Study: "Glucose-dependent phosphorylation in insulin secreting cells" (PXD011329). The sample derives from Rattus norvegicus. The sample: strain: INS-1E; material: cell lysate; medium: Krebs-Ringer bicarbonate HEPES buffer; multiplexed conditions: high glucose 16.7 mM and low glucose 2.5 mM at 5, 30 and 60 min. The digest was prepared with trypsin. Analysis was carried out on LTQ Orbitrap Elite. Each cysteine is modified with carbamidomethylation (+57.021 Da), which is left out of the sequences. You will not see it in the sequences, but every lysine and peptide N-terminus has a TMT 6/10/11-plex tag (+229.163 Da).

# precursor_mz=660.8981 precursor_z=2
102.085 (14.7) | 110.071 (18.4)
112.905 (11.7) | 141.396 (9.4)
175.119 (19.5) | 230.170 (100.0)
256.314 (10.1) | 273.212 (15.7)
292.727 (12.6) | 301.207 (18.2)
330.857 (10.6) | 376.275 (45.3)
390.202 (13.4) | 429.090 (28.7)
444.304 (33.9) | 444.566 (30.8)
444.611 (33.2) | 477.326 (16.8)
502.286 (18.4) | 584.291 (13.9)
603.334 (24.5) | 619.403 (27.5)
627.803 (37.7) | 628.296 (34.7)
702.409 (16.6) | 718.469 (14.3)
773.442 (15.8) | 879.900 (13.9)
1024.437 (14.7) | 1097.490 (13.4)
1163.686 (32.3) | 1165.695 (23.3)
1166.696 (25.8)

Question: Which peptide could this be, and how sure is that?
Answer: ASNTVAATK - 0.99

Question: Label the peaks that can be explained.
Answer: {"tag ion": 230.170, "a1": 273.212, "b1": 301.207, "y1": 376.275, "y2": 477.326, "b3": 502.286, "b4": 603.334, "y4": 619.403, "b5": 702.409, "y5": 718.469, "b6": 773.442}

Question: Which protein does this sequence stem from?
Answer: tRNA (cytosine(34)-C(5))-methyltransferase (Nsun2, D4A3S8), residues 479 to 487.

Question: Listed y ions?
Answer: y1, y2, y4 and y5.